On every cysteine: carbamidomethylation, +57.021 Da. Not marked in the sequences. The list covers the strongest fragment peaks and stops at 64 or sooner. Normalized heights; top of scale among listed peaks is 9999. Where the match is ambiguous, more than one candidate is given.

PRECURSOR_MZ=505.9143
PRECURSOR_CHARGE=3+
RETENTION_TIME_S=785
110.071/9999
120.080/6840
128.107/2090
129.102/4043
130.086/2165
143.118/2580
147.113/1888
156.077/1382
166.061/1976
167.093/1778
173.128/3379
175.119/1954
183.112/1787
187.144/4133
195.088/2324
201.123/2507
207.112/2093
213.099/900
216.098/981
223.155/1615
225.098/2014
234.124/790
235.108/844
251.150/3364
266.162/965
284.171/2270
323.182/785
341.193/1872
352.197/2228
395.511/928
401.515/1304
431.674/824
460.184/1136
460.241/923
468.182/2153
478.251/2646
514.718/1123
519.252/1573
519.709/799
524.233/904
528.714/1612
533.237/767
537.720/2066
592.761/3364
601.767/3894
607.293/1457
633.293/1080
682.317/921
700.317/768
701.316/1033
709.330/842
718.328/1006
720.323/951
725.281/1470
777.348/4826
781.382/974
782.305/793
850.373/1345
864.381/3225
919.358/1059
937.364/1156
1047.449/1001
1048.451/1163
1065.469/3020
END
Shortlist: {"VTIHSQDQEHGHK": "99%"}
Calculated monoisotopic mass: 1514.7226 Da; Precursor error: -1.0 ppm; Share of listed intensity explained: 48%; Bonds covered: 10 of 12; From protein: Semenogelin-2 (SEMG2, Q02383); Organism: Homo sapiens; Stretches of unproven order: V1-T2, S5-Q6
Assigned peaks: 110.071 (H immonium); 129.102 (y1-H2O); 130.086 (y1-NH3); 147.113 (y1); 173.128 (a2); 183.112 (b2-H2O); 201.123 (b2); 266.162 (y2-H2O); 284.171 (y2); 323.182 (y3-H2O); 341.193 (y3); 352.197 (internal TIH); 401.515 (y10^3); 460.241 (y4-H2O); 468.182 (internal HSQD); 478.251 (y4); 524.233 (y9-H2O^2); 533.237 (y9^2); 592.761 (y10-H2O^2); 601.767 (y10^2); 607.293 (y5); 700.317 (y12-NH3^2); 718.328 (y6-NH3); 781.382 (b7); 850.373 (y7); 1047.449 (y9-H2O); 1048.451 (y9-NH3); 1065.469 (y9)

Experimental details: This one is from Homo sapiens. The sample: clinical group: histologically normal; time: adult; material: prostate; extract: basic reversed-phase peptide fractionation; method: basic reversed-phase fractionation, LTQ Orbitrap Elite; fraction: 14. Fragmentation | HCD.